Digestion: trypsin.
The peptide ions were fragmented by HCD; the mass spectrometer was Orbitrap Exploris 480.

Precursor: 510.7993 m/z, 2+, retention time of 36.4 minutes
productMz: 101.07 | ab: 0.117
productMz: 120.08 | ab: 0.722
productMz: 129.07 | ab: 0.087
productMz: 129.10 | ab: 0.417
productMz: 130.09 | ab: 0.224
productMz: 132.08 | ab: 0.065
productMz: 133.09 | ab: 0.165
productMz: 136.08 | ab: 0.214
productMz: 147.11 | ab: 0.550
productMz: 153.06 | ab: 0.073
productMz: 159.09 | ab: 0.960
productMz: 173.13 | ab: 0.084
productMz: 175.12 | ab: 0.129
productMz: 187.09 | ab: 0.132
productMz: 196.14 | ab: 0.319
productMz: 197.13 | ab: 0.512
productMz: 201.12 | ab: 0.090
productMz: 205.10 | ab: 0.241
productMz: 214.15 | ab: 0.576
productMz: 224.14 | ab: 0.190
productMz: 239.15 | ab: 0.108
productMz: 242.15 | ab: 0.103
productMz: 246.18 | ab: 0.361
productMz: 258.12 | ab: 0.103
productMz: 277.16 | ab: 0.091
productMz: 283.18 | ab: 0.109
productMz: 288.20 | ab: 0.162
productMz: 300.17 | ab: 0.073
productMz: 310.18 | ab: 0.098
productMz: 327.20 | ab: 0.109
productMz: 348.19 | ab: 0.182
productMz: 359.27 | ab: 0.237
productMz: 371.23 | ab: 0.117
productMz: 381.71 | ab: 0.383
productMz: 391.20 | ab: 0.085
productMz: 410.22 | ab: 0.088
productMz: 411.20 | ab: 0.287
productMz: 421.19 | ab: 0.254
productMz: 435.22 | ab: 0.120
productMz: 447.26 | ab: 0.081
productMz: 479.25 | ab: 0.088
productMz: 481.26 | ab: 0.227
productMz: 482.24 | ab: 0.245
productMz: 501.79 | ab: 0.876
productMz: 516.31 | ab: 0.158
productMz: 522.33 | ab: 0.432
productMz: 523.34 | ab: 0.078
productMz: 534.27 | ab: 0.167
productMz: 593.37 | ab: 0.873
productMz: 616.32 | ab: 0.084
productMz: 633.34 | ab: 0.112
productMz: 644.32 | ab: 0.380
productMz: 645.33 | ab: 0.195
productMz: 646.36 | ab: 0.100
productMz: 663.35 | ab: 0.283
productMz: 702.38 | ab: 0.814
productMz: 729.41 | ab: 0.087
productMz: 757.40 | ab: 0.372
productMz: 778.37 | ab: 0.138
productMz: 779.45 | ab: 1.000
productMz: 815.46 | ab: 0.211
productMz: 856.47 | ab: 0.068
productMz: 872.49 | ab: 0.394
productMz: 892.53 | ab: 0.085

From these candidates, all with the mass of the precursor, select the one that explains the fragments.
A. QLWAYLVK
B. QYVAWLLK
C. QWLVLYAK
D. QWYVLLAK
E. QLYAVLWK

A, i.e. QLWAYLVK. Match counts for b and y ions: 8 for A, 3 for B, 3 for C, 2 for D and 4 for E.

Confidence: very high
Identified fragments: y(6) = 779.45; imm. W = 159.09; precursor-H2O^2+ = 501.79; y(5) = 593.37; a(2) = 214.15; y(1) = 147.11; y(4) = 522.33; y(1)-H2O = 129.10; y(6)-NH3^2+ = 381.71; b(5)-H2O = 644.32; b(6)-H2O = 757.40; y(2) = 246.18; b(3)-NH3 = 411.20; int WAY = 421.19; b(4)-NH3 = 482.24; y(3) = 359.27; b(4)-H2O = 481.26; y(1)-NH3 = 130.09; imm. Y = 136.08; b(2)-H2O = 224.14; int AYL = 348.19; int LWAY = 534.27; a(1) = 101.07; int WA = 258.12; b(2) = 242.15; int YL = 277.16; b(3)-H2O = 410.22; y(7) = 892.53; int AYLV = 447.26; int LW = 300.17; b(7)-H2O = 856.47